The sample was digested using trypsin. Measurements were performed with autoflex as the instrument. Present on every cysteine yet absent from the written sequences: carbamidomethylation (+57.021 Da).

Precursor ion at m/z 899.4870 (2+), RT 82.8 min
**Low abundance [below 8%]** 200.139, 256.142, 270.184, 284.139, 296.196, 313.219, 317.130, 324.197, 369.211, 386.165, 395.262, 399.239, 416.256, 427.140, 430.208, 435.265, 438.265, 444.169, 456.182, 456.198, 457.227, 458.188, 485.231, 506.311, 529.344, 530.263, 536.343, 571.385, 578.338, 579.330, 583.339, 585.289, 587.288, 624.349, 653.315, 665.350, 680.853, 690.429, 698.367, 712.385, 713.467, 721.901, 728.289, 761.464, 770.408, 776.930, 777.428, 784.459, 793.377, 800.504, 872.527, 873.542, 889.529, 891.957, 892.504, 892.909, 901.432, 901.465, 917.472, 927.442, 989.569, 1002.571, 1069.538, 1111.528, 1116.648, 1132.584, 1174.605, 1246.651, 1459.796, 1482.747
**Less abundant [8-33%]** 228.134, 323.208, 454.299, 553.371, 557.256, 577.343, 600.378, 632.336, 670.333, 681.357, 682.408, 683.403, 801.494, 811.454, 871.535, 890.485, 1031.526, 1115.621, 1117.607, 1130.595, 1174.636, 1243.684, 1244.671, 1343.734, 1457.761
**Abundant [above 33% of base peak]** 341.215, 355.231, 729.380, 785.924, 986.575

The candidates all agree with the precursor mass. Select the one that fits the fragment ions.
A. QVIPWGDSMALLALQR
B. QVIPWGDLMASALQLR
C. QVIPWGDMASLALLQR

The answer is C. Matched ions (b and y): 14 for A, 14 for B and 18 for C.

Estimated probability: 0.99
Assignments:
y13^2: 729.38
y14^2: 785.92
LLQ internal: 355.23
b3: 341.22
b2: 228.13
y13: 1457.76
p-18^2: 890.49
b3-18: 323.21
y10: 1117.61
y8: 871.54
y11: 1174.64
y5: 600.38
y3: 416.26
y14-18^2 M+1: 777.43
y7: 800.50
y6: 713.47
y9: 1002.57
a2: 200.14
b3-17: 324.20
y14-18^2: 776.93
y4: 529.34
b4: 438.27
b5: 624.35
b8: 927.44
a3: 313.22
y12^2: 680.85
y3-17: 399.24